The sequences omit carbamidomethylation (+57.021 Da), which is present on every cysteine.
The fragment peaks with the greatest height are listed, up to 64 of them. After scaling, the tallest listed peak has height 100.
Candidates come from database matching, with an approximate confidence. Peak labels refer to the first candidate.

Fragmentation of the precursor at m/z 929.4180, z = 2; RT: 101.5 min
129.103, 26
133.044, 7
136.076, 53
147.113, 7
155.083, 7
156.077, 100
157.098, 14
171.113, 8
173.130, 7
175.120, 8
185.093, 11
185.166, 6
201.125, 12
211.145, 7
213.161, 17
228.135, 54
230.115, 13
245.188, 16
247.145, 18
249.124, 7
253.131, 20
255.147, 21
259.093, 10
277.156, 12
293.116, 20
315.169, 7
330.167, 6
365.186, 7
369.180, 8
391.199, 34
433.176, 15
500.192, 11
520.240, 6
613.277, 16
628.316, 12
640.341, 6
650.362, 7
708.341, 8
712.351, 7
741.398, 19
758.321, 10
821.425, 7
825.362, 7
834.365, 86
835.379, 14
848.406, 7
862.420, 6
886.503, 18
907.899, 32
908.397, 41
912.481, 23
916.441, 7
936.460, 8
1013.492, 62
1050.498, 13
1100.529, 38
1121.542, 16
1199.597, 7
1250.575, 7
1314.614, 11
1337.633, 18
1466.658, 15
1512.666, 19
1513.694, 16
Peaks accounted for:
156.077: y1 +H
253.131: y2 +P
500.192: y4 +CS
613.277: y5 +L
712.351: y6 +V
916.441: y8 +GF
1013.492: y9 +P
1100.529: y10 +S
1199.597: y11 +V
1314.614: y12 +D
157.098: b2 +GV
758.321: b7
129.103: a2
133.044: C(cam) immonium
Peptide: GVEEEDVSPGFVLCSPH (high)
PTMs: only the fixed ones
Elemental formula: C80H120N20O29S
Calculated monoisotopic mass: 1856.8251 Da
Precursor error: -2.0 ppm
Explained intensity: 30%
Bond coverage: 11 of 16
Protein match: Tr-type G domain-containing protein (NEMVEDRAFT_v1g85083, A7RKR5)
Organism: Nematostella vectensis
Observed mass: 1856.821 Da
Order taken from the database: G1-V2, G10-F11, C14-S15

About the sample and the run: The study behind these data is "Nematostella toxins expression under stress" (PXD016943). Taxonomy: Nematostella vectensis. The study asks how abiotic stress affects venom (toxin) production in the sea anemone Nematostella vectensis from populations along a latitudinal cline. For proteomics, female polyps from a Massachusetts and a North Carolina population were exposed to a combined stress (heat, salinity, UV) or kept at control conditions, and their proteomes were compared by label-free quantification, with control and stress samples run in pairs and technical triplicates. Sample conditions: material: whole polyps (3 females pooled); strain: North Carolina population; treatment: control (20 °C, normal conditions). Enzyme used for proteolysis: trypsin. MS2 spectra: HCD, acquired on Q Exactive.